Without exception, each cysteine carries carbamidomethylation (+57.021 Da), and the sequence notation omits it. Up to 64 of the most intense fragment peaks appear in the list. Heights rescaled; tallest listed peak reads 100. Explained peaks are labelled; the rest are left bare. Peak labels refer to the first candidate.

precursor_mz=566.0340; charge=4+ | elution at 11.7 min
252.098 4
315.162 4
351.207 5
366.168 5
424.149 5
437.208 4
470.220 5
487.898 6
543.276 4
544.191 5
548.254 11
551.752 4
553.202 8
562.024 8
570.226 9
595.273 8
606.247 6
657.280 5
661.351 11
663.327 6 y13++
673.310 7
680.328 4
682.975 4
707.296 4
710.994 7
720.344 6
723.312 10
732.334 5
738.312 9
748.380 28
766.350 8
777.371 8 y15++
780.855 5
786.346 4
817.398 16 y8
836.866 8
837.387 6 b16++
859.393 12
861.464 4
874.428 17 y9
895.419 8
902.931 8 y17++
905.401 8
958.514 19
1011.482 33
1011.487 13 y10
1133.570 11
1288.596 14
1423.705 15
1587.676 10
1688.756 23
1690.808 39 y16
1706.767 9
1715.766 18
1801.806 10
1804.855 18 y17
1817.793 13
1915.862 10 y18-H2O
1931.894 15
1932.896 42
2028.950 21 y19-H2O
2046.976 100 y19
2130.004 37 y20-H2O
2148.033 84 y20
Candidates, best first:
- LTIENHEVNSLHGDGGEQIAK (confidence 99%)
Chemical formula: C95H153N29O35
Theoretical neutral mass: 2260.1084 Da
Precursor error: -0.7 ppm
Bonds covered: 10 of 20
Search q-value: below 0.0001
Source protein: ERAD-associated E3 ubiquitin-protein ligase HRD1 (HRD1, Q08109)
Observed mass: 2260.107 Da

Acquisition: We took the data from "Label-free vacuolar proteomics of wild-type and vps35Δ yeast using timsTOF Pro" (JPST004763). Taxon: Saccharomyces cerevisiae. Recorded for this sample: strain: BY4741; material: isolated vacuoles; genotype: vps35 deletion; time: stationary phase. Proteins were subjected to digestion with trypsin. The peptides were measured on timsTOF Pro.